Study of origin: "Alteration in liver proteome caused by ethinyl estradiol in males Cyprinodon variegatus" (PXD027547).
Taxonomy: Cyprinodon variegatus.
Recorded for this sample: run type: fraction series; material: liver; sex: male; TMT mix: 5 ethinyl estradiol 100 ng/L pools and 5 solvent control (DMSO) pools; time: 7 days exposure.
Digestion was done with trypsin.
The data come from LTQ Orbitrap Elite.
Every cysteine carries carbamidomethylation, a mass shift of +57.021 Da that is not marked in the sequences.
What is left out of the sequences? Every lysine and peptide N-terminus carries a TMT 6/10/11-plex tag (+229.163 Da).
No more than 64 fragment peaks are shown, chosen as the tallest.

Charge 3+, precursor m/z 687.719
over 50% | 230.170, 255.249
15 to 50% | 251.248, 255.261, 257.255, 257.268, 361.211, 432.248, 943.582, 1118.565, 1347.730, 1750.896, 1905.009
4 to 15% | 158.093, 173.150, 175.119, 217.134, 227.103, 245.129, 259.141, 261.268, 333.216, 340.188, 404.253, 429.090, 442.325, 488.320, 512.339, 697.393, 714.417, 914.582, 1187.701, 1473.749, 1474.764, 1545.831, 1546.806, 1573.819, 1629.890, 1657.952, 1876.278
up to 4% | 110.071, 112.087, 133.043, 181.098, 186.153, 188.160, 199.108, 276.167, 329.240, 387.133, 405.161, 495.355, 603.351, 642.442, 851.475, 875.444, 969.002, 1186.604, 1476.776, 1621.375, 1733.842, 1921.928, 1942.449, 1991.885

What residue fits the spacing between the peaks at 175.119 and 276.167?
The distance between the peaks is 101.048, which fits the residue mass of threonine (T), 101.048.

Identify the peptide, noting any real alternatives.
MAPGKPFCPELVTR
Reliability: 99%
Other candidates: none

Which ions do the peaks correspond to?
tag ion (230.17) | y_9 (1118.57) | b_5 (943.58) | b_1 (361.21) | b_2 (432.25) | b_8 (1347.73) | y_12 (1629.89) | y_1 (175.12) | b_7 (1187.70) | a_1 (333.22) | a_10 (1545.83) | b_10 (1573.82) | y_6 (714.42) | a_2 (404.25) | y_4 (488.32) | internal PEL (340.19) | y_2-NH3 (259.14) | internal PGK (512.34) | y_6-NH3 (697.39) | y_1-NH3 (158.09) | internal PFC (405.16) | internal CPE (387.13) | R-NH3 immonium (112.09) | y_2 (276.17) | C(cam) immonium (133.04)

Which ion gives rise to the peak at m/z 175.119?
Peak m/z 175.119 -> y_1: the last residue (R), charge 1+.

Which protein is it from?
Acetoacetyl-CoA synthetase (A0A3Q2CVV0), residues 594 to 607 (other genes whose proteins hold it: 1).